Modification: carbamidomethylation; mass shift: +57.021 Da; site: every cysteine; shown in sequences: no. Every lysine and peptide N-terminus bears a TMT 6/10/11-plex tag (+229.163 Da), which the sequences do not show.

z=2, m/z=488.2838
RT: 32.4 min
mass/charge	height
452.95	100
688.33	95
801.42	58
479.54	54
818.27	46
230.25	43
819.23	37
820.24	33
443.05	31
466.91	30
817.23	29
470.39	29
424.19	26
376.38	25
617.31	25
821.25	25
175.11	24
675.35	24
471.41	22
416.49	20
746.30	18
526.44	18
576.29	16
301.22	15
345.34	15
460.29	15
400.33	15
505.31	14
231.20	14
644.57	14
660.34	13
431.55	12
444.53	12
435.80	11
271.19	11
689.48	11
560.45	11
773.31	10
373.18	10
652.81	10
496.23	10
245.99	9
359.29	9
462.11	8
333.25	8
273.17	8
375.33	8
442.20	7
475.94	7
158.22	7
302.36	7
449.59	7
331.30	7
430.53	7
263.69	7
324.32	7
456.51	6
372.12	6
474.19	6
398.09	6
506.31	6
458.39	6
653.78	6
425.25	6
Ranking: {"AVCGALR": "near certain"}
Mods: only the fixed ones; Elemental formula: C38[13C]4H75N12[15N]O11S; Calculated mass: 974.5534 Da; Error: -0.4 ppm; Bond coverage: 6 of 6; Residues whose order the peaks leave open: none
Assignments: y1-NH3+ at 158.22; y1+ at 175.11; y2-NH3+ at 271.19; a1+ at 273.17; b1+ at 301.22; y3+ at 359.29; b2+ at 400.33; parent-H2O++ at 479.54; b3+ at 560.45; y5+ at 576.29; b4+ at 617.31; a5+ at 660.34; y6+ at 675.35; b5+ at 688.33; b5+ isotope at 689.48; b6+ at 801.42

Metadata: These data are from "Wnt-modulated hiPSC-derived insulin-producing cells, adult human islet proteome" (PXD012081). Taxonomy: Homo sapiens. The proteins had been digested by trypsin. Acquisition details: instrument Orbitrap Fusion, fragmentation CID. Fragment masses are of low resolution, good to about 0.5 m/z.